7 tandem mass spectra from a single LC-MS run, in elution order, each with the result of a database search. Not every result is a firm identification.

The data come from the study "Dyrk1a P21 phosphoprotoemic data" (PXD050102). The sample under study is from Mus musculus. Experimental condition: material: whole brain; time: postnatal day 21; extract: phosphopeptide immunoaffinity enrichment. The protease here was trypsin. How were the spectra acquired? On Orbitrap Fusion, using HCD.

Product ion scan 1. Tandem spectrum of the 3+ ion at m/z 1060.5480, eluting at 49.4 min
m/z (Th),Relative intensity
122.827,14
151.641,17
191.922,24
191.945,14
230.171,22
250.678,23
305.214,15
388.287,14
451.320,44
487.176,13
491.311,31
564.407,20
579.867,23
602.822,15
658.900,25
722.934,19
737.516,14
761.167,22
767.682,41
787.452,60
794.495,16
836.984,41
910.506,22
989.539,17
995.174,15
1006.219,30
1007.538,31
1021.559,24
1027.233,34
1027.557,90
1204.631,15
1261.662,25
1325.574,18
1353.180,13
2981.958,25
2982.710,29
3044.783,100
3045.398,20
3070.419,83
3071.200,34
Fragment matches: 451.320 (y(1) +K[TMTpro]), 564.407 (y(2) +L), 794.495 (y(4) +TE), 737.516 (b(1) +[TMTpro]-K[TMTpro]), 579.867 (b(5)++), 658.900 (b(7)++ +SA), 722.934 (b(8)++ +Q), 787.452 (b(9)++ +E), 836.984 (b(10)++ +V), 910.506 (b(11)++ +M[Oxidation]), 1204.631 (y(8)-H3PO4), 602.822 (y(8)-H3PO4++), 1261.662 (y(9)-H3PO4), 1027.557 (parent-H3PO4+++), 305.214 (cleaved tag)
Candidates, best first:
1. [TMTpro]-K[TMTpro]GHVQSAQEVM[Oxidation]GPES[Phospho]DTELK[TMTpro] isolated at M+1 [very high, 99%]
Bonds covered: 10 of 19
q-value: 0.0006
Residues the ladder does not order: G2-Q5, S6-A7, G12-D16, T17-E18

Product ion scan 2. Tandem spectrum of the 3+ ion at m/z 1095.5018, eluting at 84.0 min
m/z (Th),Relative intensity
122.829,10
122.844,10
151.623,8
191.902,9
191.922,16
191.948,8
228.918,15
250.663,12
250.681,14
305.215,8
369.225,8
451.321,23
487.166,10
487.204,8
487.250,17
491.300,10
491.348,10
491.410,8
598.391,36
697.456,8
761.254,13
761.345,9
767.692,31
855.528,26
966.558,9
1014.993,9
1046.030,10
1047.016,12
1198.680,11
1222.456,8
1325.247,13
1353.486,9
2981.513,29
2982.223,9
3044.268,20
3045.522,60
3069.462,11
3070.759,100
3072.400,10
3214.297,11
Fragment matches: 451.321 (y(1) +K[TMTpro]), 598.391 (y(2) +F), 697.456 (y(3) +V), 855.528 (y(5) +GT), 1198.680 (y(9)), 1222.456 (b(7)), 966.558 (y(6)-NH3), 305.215 (cleaved tag)
Candidates, best first:
1. [TMTpro]-YS[Phospho]QDDNDGGSSSSGASSVAGSQGTVFK[TMTpro] isolated at M+1 [low, 45%]
2. [TMTpro]-Y[Phospho]SQDDNDGGSSSSGASSVAGSQGTVFK[TMTpro] isolated at M+1 [very low, 5%]
These differ only in where the modification sits.

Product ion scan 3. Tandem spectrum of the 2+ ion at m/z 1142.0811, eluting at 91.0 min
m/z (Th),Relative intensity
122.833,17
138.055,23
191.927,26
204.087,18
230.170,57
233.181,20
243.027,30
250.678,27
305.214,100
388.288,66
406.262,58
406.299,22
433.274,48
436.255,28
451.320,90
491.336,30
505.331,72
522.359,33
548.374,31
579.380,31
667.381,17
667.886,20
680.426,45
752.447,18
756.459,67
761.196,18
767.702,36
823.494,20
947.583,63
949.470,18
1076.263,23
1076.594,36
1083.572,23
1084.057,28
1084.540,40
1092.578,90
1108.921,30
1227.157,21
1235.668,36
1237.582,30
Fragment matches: 451.320 (y(1) +K[TMTpro]), 522.359 (y(2) +A), 579.380 (y(3) +G), 680.426 (y(4) +T), 947.583 (y(7) +PAV), 436.255 (b(1) +[TMTpro]-M), 505.331 (y(2)-NH3), 949.470 (b(6)-H3PO4), 305.214 (cleaved tag)
Candidates, best first:
1. [TMTpro]-MSES[Phospho]LDTADPAVTGAK[TMTpro] isolated at M+2 [moderate, 65%]
2. [TMTpro]-MS[Phospho]ESLDTADPAVTGAK[TMTpro] isolated at M+2 [very low, 20%]
These differ only in where the modification sits.

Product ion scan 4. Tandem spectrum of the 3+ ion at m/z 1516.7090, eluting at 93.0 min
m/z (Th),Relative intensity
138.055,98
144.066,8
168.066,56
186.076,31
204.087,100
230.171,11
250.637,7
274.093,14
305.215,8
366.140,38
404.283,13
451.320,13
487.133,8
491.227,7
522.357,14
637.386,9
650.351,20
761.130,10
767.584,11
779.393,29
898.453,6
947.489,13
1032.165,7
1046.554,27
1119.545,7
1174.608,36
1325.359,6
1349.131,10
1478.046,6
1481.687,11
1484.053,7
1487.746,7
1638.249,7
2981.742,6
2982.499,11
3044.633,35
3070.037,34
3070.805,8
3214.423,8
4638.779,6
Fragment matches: 451.320 (y(1) +K[TMTpro]), 522.357 (y(2) +A), 637.386 (y(3) +D), 1119.545 (y(14)++), 1349.131 (y(18)++), 404.283 (b(1) +[TMTpro]-V), 650.351 (b(3) +MD), 779.393 (b(4) +E), 947.489 (b(6) +PA), 1046.554 (b(7) +V), 1174.608 (b(8) +Q), 1487.746 (b(11) +PSE), 1481.687 (y(21)-H3PO4++), 1638.249 (y(24)-H3PO4++), 305.215 (cleaved tag)
Candidates, best first:
1. [TMTpro]-VMDEPAVQPSEPVS[Phospho]PSC[Carbamidomethyl]DYDTETDEAK[TMTpro]EDDAK[TMTpro] isolated at M+1 [high, 85%]
Bonds covered: 12 of 31
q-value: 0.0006
Residues the ladder does not order: M2-D3, P5-A6, P9-E11, P12-S14, P15-D18, Y19-D29

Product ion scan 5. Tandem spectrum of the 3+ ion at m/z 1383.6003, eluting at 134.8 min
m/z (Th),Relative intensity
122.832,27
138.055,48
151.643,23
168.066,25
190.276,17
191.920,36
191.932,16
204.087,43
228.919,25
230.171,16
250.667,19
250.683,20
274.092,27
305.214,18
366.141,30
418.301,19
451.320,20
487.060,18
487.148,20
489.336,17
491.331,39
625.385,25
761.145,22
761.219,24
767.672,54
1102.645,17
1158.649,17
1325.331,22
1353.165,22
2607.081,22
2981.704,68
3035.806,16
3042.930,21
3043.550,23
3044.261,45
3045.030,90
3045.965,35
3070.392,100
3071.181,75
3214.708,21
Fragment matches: 451.320 (y(1) +K[TMTpro]), 625.385 (y(3) +SS), 418.301 (b(1) +[TMTpro]-I), 489.336 (b(2) +A), 1102.645 (b(8)), 305.214 (cleaved tag)
Candidates, best first:
1. [TMTpro]-IALESVGQPEEQM[Oxidation]ES[Phospho]GNC[Carbamidomethyl]SGGDDDWT[Phospho]HLSSK[TMTpro] isolated at M+1 [very low, 15%]
2. [TMTpro]-IALESVGQPEEQM[Oxidation]ESGNC[Carbamidomethyl]S[Phospho]GGDDDWT[Phospho]HLSSK[TMTpro] isolated at M+1 [very low, 15%]
3. [TMTpro]-IALESVGQPEEQM[Oxidation]ESGNC[Carbamidomethyl]SGGDDDWTHLS[Phospho]S[Phospho]K[TMTpro] isolated at M+1 [very low, 5%]
These differ only in where the modification sits.

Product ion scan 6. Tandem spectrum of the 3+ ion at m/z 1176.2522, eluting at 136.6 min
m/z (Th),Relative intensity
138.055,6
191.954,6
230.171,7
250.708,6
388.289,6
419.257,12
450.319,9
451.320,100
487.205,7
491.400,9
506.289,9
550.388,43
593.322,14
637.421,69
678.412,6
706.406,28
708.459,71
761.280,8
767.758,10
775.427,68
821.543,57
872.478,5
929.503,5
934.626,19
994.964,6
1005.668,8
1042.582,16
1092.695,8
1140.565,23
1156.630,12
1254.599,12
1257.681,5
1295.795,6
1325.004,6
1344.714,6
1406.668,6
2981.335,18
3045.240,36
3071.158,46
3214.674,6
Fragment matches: 451.320 (y(1) +K[TMTpro]), 550.388 (y(2) +V), 637.421 (y(3) +S), 708.459 (y(4) +A), 821.543 (y(5) +L), 934.626 (y(6) +I), 1005.668 (y(7) +A), 1092.695 (y(8) +S), 419.257 (b(1) +[TMTpro]-N), 506.289 (b(2) +S), 593.322 (b(3) +S), 706.406 (b(4) +L), 1140.565 (b(8)), 1254.599 (b(9) +N), 775.427 (b(5)-H3PO4), 872.478 (b(6)-H3PO4), 929.503 (b(7)-H3PO4), 1042.582 (b(8)-H3PO4), 1156.630 (b(9)-H3PO4), 1257.681 (b(10)-H3PO4), 1344.714 (b(11)-H3PO4), 678.412 (a(4))
Candidates, best first:
1. [TMTpro]-NSSLS[Phospho]PGLNTSN[Deamidated]GDGSETETTSAILASVK[TMTpro] [low, 50%]
2. [TMTpro]-NSSLS[Phospho]PGLNTSNGDGSETETTSAILASVK[TMTpro] isolated at M+1 [low, 40%]
The 1 Da shift has two readings: isotope or deamidation.

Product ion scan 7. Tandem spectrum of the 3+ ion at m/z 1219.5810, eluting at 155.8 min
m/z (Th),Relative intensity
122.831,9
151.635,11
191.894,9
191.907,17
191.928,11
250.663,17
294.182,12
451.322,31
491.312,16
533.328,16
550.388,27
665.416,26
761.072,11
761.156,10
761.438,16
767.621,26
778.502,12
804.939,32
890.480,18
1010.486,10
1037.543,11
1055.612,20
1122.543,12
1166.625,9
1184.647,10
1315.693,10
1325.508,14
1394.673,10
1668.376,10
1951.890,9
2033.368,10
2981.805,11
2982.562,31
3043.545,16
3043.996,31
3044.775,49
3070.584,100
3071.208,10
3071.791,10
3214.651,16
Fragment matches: 451.322 (y(1) +K[TMTpro]), 550.388 (y(2) +V), 665.416 (y(3) +D), 778.502 (y(4) +I), 1055.612 (y(6) +YN), 1184.647 (y(7) +E), 1315.693 (y(8) +M), 804.939 (y(11)++ +PPV), 533.328 (b(2) +[TMTpro]-LD), 761.438 (b(4) +VE), 890.480 (b(5) +E), 1037.543 (b(6) +F), 1394.673 (b(9) +QND), 1166.625 (y(7)-H2O), 1122.543 (y(16)-H2O++), 294.182 (internal PPV)
Candidates, best first:
1. [TMTpro]-LDVEEFQNDEEDLS[Phospho]PPVMEYNIDVK[TMTpro] isolated at M+1 [very high, 98%]
Bonds covered: 13 of 24
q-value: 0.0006
Residues the ladder does not order: L1-D2, V3-E4, Q7-D9, E10-S14, P15-V17, Y20-N21